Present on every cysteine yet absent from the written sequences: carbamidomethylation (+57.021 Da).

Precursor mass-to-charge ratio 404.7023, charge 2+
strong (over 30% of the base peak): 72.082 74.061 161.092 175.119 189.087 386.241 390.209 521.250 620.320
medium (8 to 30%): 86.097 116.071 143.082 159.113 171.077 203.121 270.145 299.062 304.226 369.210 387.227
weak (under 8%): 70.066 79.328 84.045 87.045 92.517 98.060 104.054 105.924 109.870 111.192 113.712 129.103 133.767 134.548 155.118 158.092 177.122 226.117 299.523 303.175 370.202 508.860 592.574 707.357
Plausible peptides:
* TSVMSQR 99%
Molecular formula: C31H57N11O12S
Calculated mass: 807.3909 Da
From protein: Uncharacterized protein (AWC38_SpisGene13927, A0A2B4RVF2)
Observed mass: 807.390 Da
Order not fixed by the main ion series: none
Explained peaks: immonium V 72.082 | a1 74.061 | immonium Q-NH3 84.045 | immonium M 104.054 | y1-NH3 158.092 | a2 161.092 | b2-H2O 171.077 | y1 175.119 | b2 189.087 | b3-H2O 270.145 | y2 303.175 | y3 390.209 | y4 521.250 | y5 620.320 | y6 707.357

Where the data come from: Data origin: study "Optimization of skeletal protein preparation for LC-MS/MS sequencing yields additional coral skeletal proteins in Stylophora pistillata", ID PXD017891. Sample origin: Stylophora pistillata. The sample: material: skeleton organic matrix; extract: water-insoluble organic matrix (ISOM). The proteins were cleaved with trypsin. The spectra were recorded on Orbitrap Fusion Lumos.